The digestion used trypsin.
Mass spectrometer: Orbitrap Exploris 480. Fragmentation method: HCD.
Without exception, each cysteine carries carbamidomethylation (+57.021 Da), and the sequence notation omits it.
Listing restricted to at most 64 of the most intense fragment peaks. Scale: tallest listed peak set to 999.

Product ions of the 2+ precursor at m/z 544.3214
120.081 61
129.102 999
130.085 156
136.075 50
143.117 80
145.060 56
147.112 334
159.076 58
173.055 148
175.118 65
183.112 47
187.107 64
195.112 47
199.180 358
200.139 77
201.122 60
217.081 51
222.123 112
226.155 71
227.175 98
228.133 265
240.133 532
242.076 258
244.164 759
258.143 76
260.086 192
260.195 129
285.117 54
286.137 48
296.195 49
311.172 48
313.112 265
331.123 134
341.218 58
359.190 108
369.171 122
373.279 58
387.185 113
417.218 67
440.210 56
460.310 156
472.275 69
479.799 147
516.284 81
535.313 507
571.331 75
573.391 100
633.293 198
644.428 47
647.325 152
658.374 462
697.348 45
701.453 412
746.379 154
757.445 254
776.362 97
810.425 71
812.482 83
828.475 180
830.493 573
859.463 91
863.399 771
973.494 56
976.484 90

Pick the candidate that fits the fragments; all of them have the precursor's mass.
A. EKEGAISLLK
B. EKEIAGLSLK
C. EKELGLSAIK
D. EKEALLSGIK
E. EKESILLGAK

EKEGAISLLK, candidate A. The b and y ions that match come to 11 for A, 8 for B, 7 for C, 7 for D and 6 for E.

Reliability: 0.99
Assignments:
- 147.112: y1
- 260.195: y2
- 373.279: y3
- 460.310: y4
- 573.391: y5
- 644.428: y6
- 701.453: y7
- 830.493: y8
- 479.799: y9++
- 258.143: b2
- 387.185: b3
- 129.102: y1-H2O
- 130.085: y1-NH3
- 812.482: y8-H2O
- 240.133: b2-H2O
- 369.171: b3-H2O
- 697.348: b7-H2O
- 810.425: b8-H2O
- 359.190: a3
- 535.313: parent-H2O++